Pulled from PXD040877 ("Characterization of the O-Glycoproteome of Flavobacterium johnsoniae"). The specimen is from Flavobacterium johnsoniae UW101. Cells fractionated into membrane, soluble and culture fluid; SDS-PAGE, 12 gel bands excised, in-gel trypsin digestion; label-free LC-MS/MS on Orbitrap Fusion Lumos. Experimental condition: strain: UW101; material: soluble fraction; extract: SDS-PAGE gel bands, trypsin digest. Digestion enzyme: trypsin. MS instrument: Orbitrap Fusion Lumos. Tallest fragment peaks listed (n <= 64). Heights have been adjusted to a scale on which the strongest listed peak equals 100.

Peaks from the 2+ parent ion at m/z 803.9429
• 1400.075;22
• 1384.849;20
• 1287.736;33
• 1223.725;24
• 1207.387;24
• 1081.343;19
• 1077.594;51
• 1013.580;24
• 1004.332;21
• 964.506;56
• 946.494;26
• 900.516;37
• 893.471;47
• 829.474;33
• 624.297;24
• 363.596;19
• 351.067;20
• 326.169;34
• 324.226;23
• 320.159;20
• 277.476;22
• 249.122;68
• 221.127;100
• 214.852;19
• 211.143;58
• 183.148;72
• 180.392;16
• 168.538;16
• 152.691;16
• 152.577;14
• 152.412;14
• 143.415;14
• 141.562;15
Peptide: TFAPIIAGIVSM(ox)DKK
P(correct): 0.90
PTMs: oxidation on M12
Molecular formula: C73H123N17O21S
Calculated mass: 1605.8800 Da
Matched intensity: 66%
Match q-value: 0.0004
Organism: Flavobacterium johnsoniae
Precursor neutral mass: 1605.871 Da
Residues the ladder does not order: T1-F2, P4-I5, G8-V10, S11-K15
Peak labels:
- a(2), 221.127
- internal-PI-28, 183.148
- b(2), 249.122
- internal-PI, 211.143
- y(9), 964.506
- y(10), 1077.594
- y(8), 893.471
- y(9)-64, 900.516
- y(8)-64, 829.474
- y(12), 1287.736
- y(9)-18, 946.494
- y(5), 624.297
- y(12)-64, 1223.725
- internal-PII, 324.226
- b(3), 320.159